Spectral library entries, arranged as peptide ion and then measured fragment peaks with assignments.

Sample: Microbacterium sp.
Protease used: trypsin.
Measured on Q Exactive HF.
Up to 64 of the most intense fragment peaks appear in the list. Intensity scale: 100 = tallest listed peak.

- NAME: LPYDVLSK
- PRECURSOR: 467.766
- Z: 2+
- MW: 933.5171
     Ion m/z       height   annotation
     70.0658           95        Imm-P
     70.0698            5
     72.0814            6        Imm-V
     84.0813            8    Imm-K-NH3
     86.0970          100      Imm-L/I
    110.0714            6
    129.1024           10       y1-H2O
    147.1128           10           y1
    175.1183            6
    183.1494            9           a2
    211.1446            6           b2
    212.2616           18
    233.1283           30
    234.1454           27           y2
    279.0978           10      int(YD)
    347.2288           11           y3
    376.1489           23     int(PYD)
    411.2257           44         y7²⁺
    446.2965            6           y4
    475.2196           12    int(PYDV)
    561.3282           20           y5
    724.3920           58           y6
    821.4401           27           y7
Assignment confidence: 99%

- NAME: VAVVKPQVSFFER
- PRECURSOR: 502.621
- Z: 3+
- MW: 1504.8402
     Ion m/z       height   annotation
    116.2366            3
    120.0808            5        Imm-F
    121.6285            3
    129.1023          100
    143.1065            4
    143.1180           48           a2
    171.1128           41           b2
    171.1488           14
    175.1191           14           y1
    226.1191           14         y3²⁺
    228.1706           14      int(VK)
    270.1817            5           b3
    569.3080            4         y9²⁺
    685.3306           13           y5
    784.4001            6           y6
    912.4673            3           y7
   1009.5110           81           y8
Assignment confidence: 99%